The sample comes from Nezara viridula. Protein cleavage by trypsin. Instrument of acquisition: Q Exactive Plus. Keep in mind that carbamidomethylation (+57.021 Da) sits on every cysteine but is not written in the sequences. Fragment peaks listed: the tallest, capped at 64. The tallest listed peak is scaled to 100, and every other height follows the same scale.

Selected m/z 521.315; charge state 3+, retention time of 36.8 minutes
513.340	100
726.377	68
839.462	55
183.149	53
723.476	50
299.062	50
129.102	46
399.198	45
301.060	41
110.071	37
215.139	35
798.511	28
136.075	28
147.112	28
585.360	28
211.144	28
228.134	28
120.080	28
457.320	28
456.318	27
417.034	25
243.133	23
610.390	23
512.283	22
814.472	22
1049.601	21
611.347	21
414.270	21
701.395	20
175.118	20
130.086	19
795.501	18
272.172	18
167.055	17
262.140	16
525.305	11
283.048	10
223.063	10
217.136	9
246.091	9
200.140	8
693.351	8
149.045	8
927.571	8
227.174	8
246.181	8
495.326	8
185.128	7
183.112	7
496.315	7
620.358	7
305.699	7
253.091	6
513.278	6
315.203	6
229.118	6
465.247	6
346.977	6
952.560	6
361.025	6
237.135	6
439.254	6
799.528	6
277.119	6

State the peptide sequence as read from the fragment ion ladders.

Neutral mass 1560.923 Da (precursor m/z 521.315, 3+).

y series, C-terminal end first, starting from the mass of water plus a proton (19.018):
y1 147.112: +128.094 = K
y2 262.140: +115.028 = D
y3 399.198: +137.058 = H
y4 512.283: +113.085 = L/I
y5 611.347: +99.064 = V
y6 726.377: +115.030 = D
y7 839.462: +113.085 = L/I
y9 1049.601: +210.139 = possibly L/I + P (order not shown)
Mass difference, last y ion to MH+: 512.33 = an unassigned stretch

Start at 1.007 (a proton) and follow the b series from the N-terminus:
b 315.203: +314.196 = an unassigned stretch
b 414.270: +99.067 = V
b 513.340: +99.070 = V
b 610.390: +97.050 = P
b 723.476: +113.086 = L/I

Result: <gap 314.196>VVPLLDVLHDK, incomplete where a mass is shown. I and L are not distinguished.

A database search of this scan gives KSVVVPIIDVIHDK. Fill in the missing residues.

314.196: KSV, 314.195 by calculation
Calculated mass 1560.924 Da; observed 1560.923 Da.

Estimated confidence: high
Peaks accounted for:
513.340,b5
726.377,y6
839.462,y7
183.149,int. PI-CO
723.476,b7
129.102,y1-H2O
399.198,y3
110.071,imm. H
147.112,y1
211.144,int. PI
610.390,b6
512.283,y4
1049.601,y9
611.347,y5
414.270,b4
130.086,y1-NH3
262.140,y2
525.305,y9 2+
227.174,int. II
495.326,b5-H2O
496.315,b5-NH3
305.699,b6 2+
253.091,int. HD
315.203,b3
229.118,int. ID
465.247,int. DVIH
439.254,int. PIID